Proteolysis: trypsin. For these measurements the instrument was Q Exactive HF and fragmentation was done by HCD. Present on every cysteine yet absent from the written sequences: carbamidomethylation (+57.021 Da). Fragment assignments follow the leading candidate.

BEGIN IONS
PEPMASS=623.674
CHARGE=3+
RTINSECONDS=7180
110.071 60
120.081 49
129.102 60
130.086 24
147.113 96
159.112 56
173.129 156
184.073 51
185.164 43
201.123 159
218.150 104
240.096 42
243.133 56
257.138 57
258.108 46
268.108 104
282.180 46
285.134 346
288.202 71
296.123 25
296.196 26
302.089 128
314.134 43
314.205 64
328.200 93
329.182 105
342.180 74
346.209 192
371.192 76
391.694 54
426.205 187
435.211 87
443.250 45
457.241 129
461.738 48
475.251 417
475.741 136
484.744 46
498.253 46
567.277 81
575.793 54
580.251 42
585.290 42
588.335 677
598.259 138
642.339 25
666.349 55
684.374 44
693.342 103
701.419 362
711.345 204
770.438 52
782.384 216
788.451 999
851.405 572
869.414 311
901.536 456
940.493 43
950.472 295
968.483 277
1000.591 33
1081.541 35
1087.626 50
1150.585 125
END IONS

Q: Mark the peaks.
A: 110.071 immonium H, 120.081 immonium F, 129.102 y1-H2O, 130.086 y1-NH3, 147.113 y1, 201.123 y2-NH3, 218.150 y2, 240.096 int(EQ-H2O), 243.133 int(LE), 257.138 a2, 258.108 int(EQ), 285.134 b2, 296.123 int(PDT-H2O), 296.196 int(LSL-H2O), 314.134 int(PDT), 314.205 int(LSL), 328.200 y3-H2O, 329.182 y3-NH3, 346.209 y3, 371.192 int(LEQ), 391.694 b7(2+), 426.205 b8-H2O(2+), 435.211 b8(2+), 443.250 int(SLLE), 457.241 y4-H2O, 475.251 y4, 475.741 b9-H2O(2+), 484.744 b9(2+), 498.253 int(PDTIA), 575.793 b11-H2O(2+), 580.251 b5-H2O, 585.290 int(PDTIAS), 588.335 y5, 598.259 b5, 701.419 y6, 711.345 b6, 770.438 y7-H2O, 782.384 b7, 788.451 y7, 851.405 b8-H2O, 869.414 b8, 901.536 y8, 940.493 a9, 950.472 b9-H2O, 968.483 b9, 1087.626 y10, 1150.585 b11-H2O

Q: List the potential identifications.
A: FHPDTIASVLSLLEQAK
Estimated probability: 99%

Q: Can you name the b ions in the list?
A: b2, b5, b6, b7, b8 and b9.